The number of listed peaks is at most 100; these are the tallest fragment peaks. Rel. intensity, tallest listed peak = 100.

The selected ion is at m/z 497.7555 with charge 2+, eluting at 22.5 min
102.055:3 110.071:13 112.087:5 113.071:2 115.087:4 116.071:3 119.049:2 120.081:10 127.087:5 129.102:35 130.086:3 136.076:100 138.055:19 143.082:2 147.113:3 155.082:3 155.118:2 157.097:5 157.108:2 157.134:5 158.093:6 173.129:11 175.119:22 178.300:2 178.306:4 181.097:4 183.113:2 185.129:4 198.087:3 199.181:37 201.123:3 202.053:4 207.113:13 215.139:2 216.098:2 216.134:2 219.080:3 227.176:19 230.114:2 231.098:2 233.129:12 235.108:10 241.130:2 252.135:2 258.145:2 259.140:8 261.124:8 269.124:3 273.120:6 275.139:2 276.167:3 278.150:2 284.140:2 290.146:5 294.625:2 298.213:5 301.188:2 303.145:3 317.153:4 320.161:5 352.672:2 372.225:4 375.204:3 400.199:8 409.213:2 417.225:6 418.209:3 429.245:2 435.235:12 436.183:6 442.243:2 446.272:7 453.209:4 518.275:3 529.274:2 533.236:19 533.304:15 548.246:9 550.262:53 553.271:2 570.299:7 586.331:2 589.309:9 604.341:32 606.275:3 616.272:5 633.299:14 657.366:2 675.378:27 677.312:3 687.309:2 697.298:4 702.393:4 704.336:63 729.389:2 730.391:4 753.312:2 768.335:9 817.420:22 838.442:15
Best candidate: ILAM(ox)PYRD
Est. probability: 98%
Mods: oxidation on M4; Chemical formula: C44H71N11O13S; Calculated monoisotopic mass: 993.4954 Da; Mass error: +1.1 ppm; Matched intensity: 44%; Cleavages seen: 5 of 7; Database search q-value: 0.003; Observed mass: 993.496 Da; Termini: one end was not made by the enzyme; Residues whose order the peaks leave open: R7-D8
Peak labels:
112.09 imm R-17
136.08 imm Y
199.18 a2
227.18 b2
273.12 y2-17
290.15 y2
298.21 b3
417.23 internal PYR
436.18 y3-17
453.21 y3
533.24 y4-17
550.26 y4
633.30 y5-64
697.30 y5
704.34 y6-64
768.34 y6
817.42 y7-64

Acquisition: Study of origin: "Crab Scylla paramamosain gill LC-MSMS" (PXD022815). The sample was taken from Scylla paramamosain. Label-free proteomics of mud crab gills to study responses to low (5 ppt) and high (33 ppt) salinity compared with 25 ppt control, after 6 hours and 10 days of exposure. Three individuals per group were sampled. Protease used: trypsin. Mass spectrometer Orbitrap Fusion Lumos, fragmentation HCD.